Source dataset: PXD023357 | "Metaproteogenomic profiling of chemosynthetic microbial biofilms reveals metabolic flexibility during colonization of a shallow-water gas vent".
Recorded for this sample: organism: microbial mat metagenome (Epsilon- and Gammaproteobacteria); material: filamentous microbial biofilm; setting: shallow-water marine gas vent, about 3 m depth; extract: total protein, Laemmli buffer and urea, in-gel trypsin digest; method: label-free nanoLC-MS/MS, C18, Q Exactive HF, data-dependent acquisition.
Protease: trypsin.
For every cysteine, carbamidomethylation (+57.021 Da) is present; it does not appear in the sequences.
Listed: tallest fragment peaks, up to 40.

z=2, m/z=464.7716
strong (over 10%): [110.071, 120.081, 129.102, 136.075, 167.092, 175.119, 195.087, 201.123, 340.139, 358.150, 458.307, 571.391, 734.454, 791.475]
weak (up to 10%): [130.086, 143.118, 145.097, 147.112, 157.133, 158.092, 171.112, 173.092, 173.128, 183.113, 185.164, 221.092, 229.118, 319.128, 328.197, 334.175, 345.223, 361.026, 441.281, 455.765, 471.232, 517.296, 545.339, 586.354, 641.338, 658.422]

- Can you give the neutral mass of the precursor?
  Mass (neutral) 927.529 Da, computed as (m/z − 1.00728) × 2.

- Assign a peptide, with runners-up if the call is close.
  HGYLLGLR
Match confidence: 99%

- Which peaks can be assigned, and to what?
  175.119  y1
345.223  y3
458.307  y4
571.391  y5
734.454  y6
791.475  y7
195.087  b2
358.150  b3
471.232  b4
641.338  b6
158.092  y1-NH3
328.197  y3-NH3
441.281  y4-NH3
340.139  b3-H2O
167.092  a2
455.765  p-H2O^2
143.118  int LG-CO
171.112  int LG
221.092  int GY
334.175  int GYL
110.071  Imm-H
136.075  Imm-Y

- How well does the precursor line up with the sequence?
  Since the calculated m/z is 464.7718, the error works out to -0.4 ppm.

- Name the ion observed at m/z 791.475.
  The ion y7 accounts for m/z 791.475: the last 7 residues (GYLLGLR), charge 1+.

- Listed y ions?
  y1, y3, y4, y5, y6 and y7.